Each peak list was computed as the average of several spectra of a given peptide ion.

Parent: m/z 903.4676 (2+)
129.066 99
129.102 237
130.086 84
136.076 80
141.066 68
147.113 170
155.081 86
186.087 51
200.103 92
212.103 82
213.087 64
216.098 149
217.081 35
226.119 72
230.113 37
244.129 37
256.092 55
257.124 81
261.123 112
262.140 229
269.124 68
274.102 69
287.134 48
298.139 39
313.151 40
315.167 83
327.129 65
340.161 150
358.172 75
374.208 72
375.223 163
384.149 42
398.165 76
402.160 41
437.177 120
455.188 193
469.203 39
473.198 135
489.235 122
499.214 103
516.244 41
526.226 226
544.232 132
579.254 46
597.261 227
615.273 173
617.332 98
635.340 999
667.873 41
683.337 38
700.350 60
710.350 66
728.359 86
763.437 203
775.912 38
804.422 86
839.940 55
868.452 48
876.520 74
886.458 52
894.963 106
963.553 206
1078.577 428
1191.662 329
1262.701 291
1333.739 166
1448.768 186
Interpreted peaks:
129.07 → b_2
129.10 → y_1-H2O
130.09 → y_1-NH3
136.08 → imm(Y)
147.11 → y_1
186.09 → internal-GAG
200.10 → b_3
212.10 → internal-AGT-H2O
217.08 → internal-TD
230.11 → internal-AGT
244.13 → y_2-H2O
256.09 → internal-GTD-H2O
257.12 → b_4
261.12 → internal-PY
262.14 → y_2
274.10 → internal-GTD
287.13 → internal-GAGT
340.16 → b_5-H2O
358.17 → b_5
374.21 → internal-PYL
375.22 → y_3
455.19 → b_6-H2O
473.20 → b_6
489.24 → internal-PYLD
516.24 → a_7
526.23 → b_7-H2O
544.23 → b_7
597.26 → b_8-H2O
615.27 → b_8
617.33 → y_5-H2O
635.34 → y_5
710.35 → b_9-H2O
728.36 → b_9
763.44 → y_6
876.52 → y_7
894.96 → parent-NH3 2+
963.55 → y_8
1078.58 → y_9
1191.66 → y_10
1262.70 → y_11
1333.74 → y_12
1448.77 → y_13
Match: AGAGTDAAIDSLKPYLDK
P(correct): 0.80
Not ruled out: AGAGTDAAIDSIKPYLDK (0.20)

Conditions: Sample: Escherichia coli. Fragmentation by HCD.